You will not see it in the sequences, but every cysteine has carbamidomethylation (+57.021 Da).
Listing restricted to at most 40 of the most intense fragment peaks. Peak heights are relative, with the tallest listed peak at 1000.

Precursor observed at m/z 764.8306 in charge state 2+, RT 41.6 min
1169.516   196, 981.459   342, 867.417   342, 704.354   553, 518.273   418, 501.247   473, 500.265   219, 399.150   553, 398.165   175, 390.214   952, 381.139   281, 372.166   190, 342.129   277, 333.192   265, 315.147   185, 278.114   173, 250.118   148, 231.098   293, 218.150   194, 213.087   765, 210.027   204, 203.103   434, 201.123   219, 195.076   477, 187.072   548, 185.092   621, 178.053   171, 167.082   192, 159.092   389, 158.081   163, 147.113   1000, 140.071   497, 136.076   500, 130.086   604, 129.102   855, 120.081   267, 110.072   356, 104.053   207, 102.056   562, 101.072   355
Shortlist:
- ETQ[Deamidated]GMNYWQGWK, probability 0.99
Molecular formula: C69H93N17O21S
Mass error: +0.9 ppm
Bond coverage: 9 of 11
Neutral mass: 1527.647 Da
Peaks accounted for: immonium Q = 101.072; a1 = 102.056; immonium M = 104.053; y1-H2O = 129.102; y1-NH3 = 130.086; immonium Y = 136.076; y1 = 147.113; immonium W = 159.092; int Q[Deamidated]G = 187.072; a2 = 203.103; b2-H2O = 213.087; b2 = 231.098; int NY-CO = 250.118; int NY = 278.114; int WQ = 315.147; y2 = 333.192; b3-H2O = 342.129; int WQG = 372.166; y3 = 390.214; b4-H2O = 399.150; y4-H2O = 500.265; y4-NH3 = 501.247; y4 = 518.273; y5 = 704.354; y6 = 867.417; y7 = 981.459; y9 = 1169.516

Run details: The sample comes from Homo sapiens. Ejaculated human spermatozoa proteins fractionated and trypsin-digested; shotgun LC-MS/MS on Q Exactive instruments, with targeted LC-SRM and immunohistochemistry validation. Experimental condition: material: ejaculated spermatozoa. The digesting enzyme was trypsin. MS/MS fragmentation: HCD.